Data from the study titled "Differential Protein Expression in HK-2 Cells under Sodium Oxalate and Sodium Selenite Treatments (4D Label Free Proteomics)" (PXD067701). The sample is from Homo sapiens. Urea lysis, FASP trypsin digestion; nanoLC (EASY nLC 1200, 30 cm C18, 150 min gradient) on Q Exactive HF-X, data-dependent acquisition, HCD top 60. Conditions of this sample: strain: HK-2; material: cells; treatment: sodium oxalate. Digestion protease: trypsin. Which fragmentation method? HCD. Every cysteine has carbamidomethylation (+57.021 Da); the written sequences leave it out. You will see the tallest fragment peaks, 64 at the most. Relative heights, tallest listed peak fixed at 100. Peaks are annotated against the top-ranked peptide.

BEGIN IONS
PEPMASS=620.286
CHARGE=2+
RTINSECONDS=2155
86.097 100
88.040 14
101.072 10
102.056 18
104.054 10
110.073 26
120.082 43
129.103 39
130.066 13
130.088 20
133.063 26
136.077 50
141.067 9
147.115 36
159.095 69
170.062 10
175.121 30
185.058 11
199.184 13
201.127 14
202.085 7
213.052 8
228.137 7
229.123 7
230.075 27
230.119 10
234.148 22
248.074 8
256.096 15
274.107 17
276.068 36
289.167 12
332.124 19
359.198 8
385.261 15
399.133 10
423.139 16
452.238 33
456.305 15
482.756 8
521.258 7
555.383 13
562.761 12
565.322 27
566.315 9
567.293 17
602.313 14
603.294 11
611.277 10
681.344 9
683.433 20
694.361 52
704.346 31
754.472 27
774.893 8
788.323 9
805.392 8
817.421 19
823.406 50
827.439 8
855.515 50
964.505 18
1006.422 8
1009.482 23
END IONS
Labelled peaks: {"immonium L/I": 86.097, "a1": 88.040, "immonium H": 110.073, "immonium F": 120.082, "y1-H2O": 129.103, "y1-NH3": 130.088, "y1": 147.115, "y2": 234.148, "a2": 248.074, "b2": 276.068, "b3": 423.139, "y8^2+": 482.756, "y9^2+": 562.761, "y5": 567.293, "prec-H2O^2+": 611.277, "y6": 704.346, "b6": 788.323, "y7": 817.421, "y8": 964.505, "b8": 1006.422}
Top hit: DCFLHDFASK
Probability correct: 0.99
Molecular formula: C55H78N14O17S
Calculated monoisotopic mass: 1238.5390 Da
Explained intensity: 37%
From protein: Syntaxin-binding protein 3 (STXBP3, O00186)
Measured neutral mass: 1238.557 Da
Specificity: one end was not made by the enzyme
Stretches of unproven order: F7-A8